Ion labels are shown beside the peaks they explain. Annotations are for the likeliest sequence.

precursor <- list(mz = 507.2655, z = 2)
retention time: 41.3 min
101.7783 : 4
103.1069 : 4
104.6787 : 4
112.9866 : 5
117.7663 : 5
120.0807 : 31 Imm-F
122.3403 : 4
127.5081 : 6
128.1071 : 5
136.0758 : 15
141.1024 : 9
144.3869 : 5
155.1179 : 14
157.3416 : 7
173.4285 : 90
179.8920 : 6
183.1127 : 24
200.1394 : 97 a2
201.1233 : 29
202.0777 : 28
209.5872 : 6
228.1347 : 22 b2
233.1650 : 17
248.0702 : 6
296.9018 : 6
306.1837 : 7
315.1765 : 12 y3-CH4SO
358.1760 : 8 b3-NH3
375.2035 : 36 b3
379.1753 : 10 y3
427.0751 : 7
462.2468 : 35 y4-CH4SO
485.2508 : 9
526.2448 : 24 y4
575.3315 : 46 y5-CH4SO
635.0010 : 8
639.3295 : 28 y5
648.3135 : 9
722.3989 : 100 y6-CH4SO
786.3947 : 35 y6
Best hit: NLFIFGM[+15.9949]R
ID confidence: 0.99
PTMs: oxidation on M7
Chemical formula: C47H72N12O11S
Precursor error: +0.0 ppm
Intensity explained: 59%
Backbone bonds with an ion: 4 of 7
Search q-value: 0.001
Measured neutral mass: 1012.516 Da
Residues the ladder does not order: N1-L2, G6-R8

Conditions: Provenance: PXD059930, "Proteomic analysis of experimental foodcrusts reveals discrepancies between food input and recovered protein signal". The protein sample was treated with trypsin for digestion. For these measurements the instrument was Orbitrap Fusion and fragmentation was done by HCD.